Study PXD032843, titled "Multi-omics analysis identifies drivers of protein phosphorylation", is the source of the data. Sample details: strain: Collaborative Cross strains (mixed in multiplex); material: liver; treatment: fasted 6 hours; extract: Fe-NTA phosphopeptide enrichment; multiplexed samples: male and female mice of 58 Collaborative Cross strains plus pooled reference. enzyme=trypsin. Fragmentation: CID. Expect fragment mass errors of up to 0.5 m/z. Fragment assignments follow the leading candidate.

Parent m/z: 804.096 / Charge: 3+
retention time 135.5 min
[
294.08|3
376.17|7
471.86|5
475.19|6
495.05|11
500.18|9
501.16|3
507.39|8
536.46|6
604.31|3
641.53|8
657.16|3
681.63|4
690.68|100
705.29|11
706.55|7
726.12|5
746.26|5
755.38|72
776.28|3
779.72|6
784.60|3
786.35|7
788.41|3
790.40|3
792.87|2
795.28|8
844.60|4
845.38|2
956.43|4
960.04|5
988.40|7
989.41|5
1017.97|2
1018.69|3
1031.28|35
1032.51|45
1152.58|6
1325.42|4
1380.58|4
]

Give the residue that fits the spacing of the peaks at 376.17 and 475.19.
That is a gap of 99.02, so it matches valine (V) (residue mass 99.07).

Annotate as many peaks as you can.
690.68	y10^2
755.38	b14-98^2
1031.28	b9
705.29	y4
495.05	y7^2
500.18	b4
507.39	b9-18^2
795.28	b14-18^2 or b14-17^2
641.53	y10-98^2 or y9^2
786.35	y5-18
988.40	y7
376.17	y1
475.19	y2
989.41	y7 isotope
776.28	y12^2
501.16	b4 isotope
604.31	y3
1017.97	b18^2

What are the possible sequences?
[+229.1629]-GGGVPFDTAPLT[+79.9663]PSVTEVK[+229.1629] [0.95]

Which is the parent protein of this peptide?
DNA excision repair protein ERCC-5 (Ercc5, P35689), residues 433 to 451.

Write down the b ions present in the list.
b4, b9 and b18.